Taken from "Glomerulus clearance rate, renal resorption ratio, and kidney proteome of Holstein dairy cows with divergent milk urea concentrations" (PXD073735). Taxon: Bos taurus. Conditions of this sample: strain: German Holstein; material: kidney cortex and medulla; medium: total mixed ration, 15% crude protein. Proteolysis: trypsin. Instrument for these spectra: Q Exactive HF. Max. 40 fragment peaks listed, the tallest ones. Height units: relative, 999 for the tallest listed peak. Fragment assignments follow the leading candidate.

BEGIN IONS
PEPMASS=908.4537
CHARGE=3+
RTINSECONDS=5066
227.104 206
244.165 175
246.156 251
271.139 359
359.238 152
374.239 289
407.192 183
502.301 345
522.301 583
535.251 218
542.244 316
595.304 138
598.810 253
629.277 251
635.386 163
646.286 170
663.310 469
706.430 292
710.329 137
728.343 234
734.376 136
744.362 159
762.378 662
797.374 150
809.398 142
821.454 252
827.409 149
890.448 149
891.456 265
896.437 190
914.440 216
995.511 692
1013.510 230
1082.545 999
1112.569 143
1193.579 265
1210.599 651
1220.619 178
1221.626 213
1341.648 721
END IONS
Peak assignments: 227.10 = internal PE | 246.16 = y2 | 271.14 = internal VGN | 359.24 = y3 | 522.30 = y4 | 542.24 = internal PETVD | 595.30 = b6-H2O | 629.28 = internal PETVDS | 635.39 = y5 | 706.43 = y6 | 710.33 = b7-H2O | 728.34 = b7 | 797.37 = b8-H2O | 821.45 = y7 | 891.46 = y8-NH3 | 896.44 = b9-H2O | 914.44 = b9 | 995.51 = y9 | 1013.51 = b10 | 1082.55 = y10 | 1112.57 = b11 | 1193.58 = y11-NH3 | 1210.60 = y11 | 1220.62 = y23^2+ | 1341.65 = y12
Match: VSPETVDSVVVGNVMQSSSDAIYLAR (confidence 99%)
Molecular formula: C116H191N31O42S | Theoretical neutral mass: 2722.3484 Da | Bonds covered: 15 of 25 | Source protein: 3-ketoacyl-CoA thiolase, mitochondrial (ACAA2, Q3T0R7) | Residues: 46-71 | Observed mass: 2722.339 Da | Order taken from the database: V1-P3, E4-D7, S8-V9, G12-V14, A25-R26